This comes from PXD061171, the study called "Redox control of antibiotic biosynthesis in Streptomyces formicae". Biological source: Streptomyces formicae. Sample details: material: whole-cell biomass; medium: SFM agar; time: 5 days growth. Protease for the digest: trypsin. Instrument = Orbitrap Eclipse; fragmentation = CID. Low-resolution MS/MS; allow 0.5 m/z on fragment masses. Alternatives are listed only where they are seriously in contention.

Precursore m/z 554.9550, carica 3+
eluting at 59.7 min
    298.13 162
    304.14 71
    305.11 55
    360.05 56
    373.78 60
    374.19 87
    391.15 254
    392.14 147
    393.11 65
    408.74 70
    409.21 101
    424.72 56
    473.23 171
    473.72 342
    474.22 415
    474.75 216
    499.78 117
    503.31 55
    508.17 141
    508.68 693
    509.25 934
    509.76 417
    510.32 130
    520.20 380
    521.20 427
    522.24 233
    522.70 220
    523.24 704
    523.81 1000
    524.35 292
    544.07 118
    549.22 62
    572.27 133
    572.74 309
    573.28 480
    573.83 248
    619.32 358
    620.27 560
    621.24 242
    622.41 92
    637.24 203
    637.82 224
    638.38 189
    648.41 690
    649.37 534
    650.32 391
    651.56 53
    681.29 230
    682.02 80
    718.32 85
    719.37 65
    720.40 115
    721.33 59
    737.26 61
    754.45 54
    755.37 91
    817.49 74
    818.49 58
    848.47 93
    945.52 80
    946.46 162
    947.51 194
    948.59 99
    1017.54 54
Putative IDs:
1) [+304.2071]-EDVPAEVVESER (confidence 99%)
Modifications: a TMTpro tag on the N-terminus
Elemental formula: C64[13C]7H116N16[15N]2O27
Theoretical neutral mass: 1661.8433 Da
Precursor error: -0.1 ppm
Matched intensity: 37%
Bonds covered: 6 of 11
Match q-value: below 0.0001
Taxon: Streptomyces formicae
Order not shown by the fragments: E1-V3, P4-E6, E11-R12
Explained peaks: b7^2+ = 523.24 | y9^2+ = 508.68 | b3 = 648.41 | a3 = 620.27 | a2 = 521.20 | y4 = 520.20 | y5 = 619.32 | b6^2+ = 473.72 | b8^2+ = 572.74 | y3 = 391.15 | b9^2+ = 637.24 | y3-NH3 = 374.19 | y6 = 718.32 | b6 = 945.52 | y2 = 304.14 | y6^2+ = 360.05 | y4-NH3 = 503.31